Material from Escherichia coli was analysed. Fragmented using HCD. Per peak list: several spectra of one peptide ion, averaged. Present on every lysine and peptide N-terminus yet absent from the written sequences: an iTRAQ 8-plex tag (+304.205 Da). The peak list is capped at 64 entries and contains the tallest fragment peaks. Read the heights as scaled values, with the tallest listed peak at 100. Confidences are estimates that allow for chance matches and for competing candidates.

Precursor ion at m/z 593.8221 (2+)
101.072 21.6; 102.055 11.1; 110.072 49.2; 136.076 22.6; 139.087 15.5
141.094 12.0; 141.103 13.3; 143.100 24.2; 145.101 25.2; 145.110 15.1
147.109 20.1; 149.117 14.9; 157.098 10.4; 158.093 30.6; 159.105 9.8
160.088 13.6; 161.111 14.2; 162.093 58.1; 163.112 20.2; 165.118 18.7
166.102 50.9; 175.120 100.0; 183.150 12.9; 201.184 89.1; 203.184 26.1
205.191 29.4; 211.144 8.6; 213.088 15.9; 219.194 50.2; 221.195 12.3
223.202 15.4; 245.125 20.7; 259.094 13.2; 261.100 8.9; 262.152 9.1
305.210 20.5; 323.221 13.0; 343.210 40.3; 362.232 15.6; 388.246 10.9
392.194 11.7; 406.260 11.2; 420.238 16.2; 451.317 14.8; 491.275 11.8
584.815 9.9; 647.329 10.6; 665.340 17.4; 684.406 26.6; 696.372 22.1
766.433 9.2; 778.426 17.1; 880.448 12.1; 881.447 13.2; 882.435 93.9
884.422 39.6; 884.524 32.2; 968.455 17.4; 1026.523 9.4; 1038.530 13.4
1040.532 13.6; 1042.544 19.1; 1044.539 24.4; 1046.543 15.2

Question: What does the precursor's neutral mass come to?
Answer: 1185.630 Da, calculated as (m/z − 1.00728) × 2.

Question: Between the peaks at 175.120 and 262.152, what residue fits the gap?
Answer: They sit 87.032 apart, and that matches serine (S) (residue mass 87.032).

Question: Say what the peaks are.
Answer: 175.120: y1+ | 262.152: y2+ | 696.372: y6+ | 362.232: b1+ | 491.275: b2+ | 665.340: b4+ | 778.426: b5+ | 158.093: y1-NH3+ | 245.125: y2-NH3+ | 392.194: y3-NH3+ | 647.329: b4-H2O+ | 584.815: prec-H2O++ | 102.055: imm. E | 305.210: cleaved tag

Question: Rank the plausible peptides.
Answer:
#1 GESSLFSR (secure, 99%)